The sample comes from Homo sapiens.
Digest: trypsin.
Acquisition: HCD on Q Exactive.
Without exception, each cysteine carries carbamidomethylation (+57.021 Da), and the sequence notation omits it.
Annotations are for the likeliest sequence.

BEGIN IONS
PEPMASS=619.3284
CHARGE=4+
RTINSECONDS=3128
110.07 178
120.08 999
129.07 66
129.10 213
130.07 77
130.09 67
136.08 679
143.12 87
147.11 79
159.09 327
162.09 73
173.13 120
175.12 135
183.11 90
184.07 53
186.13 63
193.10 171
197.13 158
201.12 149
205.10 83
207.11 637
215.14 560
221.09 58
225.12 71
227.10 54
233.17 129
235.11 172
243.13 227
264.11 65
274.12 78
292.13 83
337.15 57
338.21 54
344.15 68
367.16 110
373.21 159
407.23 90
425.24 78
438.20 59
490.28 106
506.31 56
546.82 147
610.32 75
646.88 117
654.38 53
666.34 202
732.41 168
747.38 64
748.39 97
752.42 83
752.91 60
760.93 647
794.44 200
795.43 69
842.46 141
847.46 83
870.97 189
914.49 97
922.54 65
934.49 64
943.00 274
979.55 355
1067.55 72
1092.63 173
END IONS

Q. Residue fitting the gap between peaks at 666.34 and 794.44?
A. The residue matching the gap of 128.10 is lysine (K), residue mass 128.09.

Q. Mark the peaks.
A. 175.12 = y1; 506.31 = y4; 666.34 = y5; 794.44 = y6; 922.54 = y7; 979.55 = y8; 490.28 = y8²⁺; 1092.63 = y9; 546.82 = y9²⁺; 646.88 = y11²⁺; 732.41 = y13²⁺; 760.93 = y14²⁺; 842.46 = y15²⁺; 870.97 = y16²⁺; 914.49 = y17²⁺; 943.00 = y18²⁺; 243.13 = b2; 752.42 = y14-NH3²⁺; 225.12 = b2-H2O; 338.21 = b3-H2O; 425.24 = b4-H2O; 215.14 = a2; 173.13 = int(IS-CO); 183.11 = int(IS-H2O); 186.13 = int(GK); 193.10 = int(GY-CO); 201.12 = int(IS); 205.10 = int(FG); 207.11 = int(SF-CO); 221.09 = int(GY); 235.11 = int(SF); 274.12 = int(SFG-H2O); 292.13 = int(SFG); 120.08 = imm F; 136.08 = imm Y

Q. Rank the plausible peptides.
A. EIISFGSGYGGNSLLGKKCFALR
Conf.: 0.99
Close rivals: none close

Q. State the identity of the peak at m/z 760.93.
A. At m/z 760.93 the ion is y14²⁺, which denotes the last 14 residues (GGNSLLGKKCFALR), charge 2+.